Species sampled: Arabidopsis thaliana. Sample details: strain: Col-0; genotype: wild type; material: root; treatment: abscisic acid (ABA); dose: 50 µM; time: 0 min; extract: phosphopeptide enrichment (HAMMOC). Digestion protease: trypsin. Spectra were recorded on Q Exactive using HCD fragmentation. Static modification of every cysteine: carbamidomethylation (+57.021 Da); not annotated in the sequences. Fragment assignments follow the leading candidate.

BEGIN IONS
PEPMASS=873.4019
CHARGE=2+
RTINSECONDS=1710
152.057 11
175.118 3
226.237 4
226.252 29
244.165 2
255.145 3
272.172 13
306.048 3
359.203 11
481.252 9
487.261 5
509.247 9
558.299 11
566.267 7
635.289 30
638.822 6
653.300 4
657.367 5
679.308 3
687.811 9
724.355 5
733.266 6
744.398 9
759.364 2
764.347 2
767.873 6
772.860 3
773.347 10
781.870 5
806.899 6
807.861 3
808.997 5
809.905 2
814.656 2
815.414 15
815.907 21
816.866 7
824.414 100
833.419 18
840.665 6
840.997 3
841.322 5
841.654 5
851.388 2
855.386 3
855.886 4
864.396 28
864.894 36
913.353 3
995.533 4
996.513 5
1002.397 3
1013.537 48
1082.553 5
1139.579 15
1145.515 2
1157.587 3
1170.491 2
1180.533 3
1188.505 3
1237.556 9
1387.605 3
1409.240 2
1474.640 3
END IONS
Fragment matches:
y1: 175.118
y2: 272.172
y3: 359.203
y4: 487.261
y5: 558.299
y6: 657.367
y7: 744.398
y10: 1013.537
y11: 1180.533
y12: 1237.556
y13^2+: 687.811
y15^2+: 773.347
y16^2+: 816.866
b5: 509.247
b6: 566.267
b7: 733.266
b10: 1002.397
b12: 1188.505
b14: 1387.605
b15: 1474.640
y2-NH3: 255.145
y10-H2O: 995.533
y10-NH3: 996.513
y11-H3PO4: 1082.553
y12-H3PO4: 1139.579
y13-H3PO4^2+: 638.822
y15-H3PO4^2+: 724.355
y16-H3PO4^2+: 767.873
y16-H2O^2+: 807.861
b7-H3PO4: 635.289
b9-H2O: 913.353
b12-H2O: 1170.491
a5: 481.252
precursor-H3PO4^2+: 824.414
precursor-H2O^2+: 864.396
precursor-NH3^2+: 864.894
Likeliest peptide: ISGNHGS[+79.9663]PTASVAQSPR - 99%
PTMs: phosphorylation on S7 | Elemental formula: C68H113N24O28P | Mass error: -0.1 ppm | Share of listed intensity explained: 71% | Backbone bonds with an ion: 13 of 16